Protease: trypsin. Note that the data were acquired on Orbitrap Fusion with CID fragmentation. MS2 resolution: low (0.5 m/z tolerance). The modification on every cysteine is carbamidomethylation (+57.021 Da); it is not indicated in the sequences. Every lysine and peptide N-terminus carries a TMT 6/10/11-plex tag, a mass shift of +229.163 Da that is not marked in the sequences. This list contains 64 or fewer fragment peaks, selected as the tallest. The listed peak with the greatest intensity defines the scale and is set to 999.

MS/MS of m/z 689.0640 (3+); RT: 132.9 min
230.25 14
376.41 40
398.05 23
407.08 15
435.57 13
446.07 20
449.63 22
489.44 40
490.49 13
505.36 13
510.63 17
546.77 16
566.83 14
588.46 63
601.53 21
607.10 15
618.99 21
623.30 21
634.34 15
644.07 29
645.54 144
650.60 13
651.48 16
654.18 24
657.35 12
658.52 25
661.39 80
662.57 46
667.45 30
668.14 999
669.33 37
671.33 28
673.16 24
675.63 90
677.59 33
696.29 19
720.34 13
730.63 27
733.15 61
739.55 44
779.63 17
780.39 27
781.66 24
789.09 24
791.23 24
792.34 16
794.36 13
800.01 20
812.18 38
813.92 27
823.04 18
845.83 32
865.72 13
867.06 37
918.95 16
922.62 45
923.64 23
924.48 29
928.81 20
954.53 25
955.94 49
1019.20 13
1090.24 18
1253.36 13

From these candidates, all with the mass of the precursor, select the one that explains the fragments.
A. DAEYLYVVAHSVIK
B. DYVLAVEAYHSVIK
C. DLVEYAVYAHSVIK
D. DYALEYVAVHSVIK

B; DYVLAVEAYHSVIK. A count of matched b and y ions gives 12 for A, 18 for B, 12 for C and 13 for D.

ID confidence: near certain
Ions assigned: y1 376.41; y2 489.44; y2 13C 490.49; y4-NH3 658.52; y4 675.63; b11²⁺ 739.55; b12²⁺ 789.09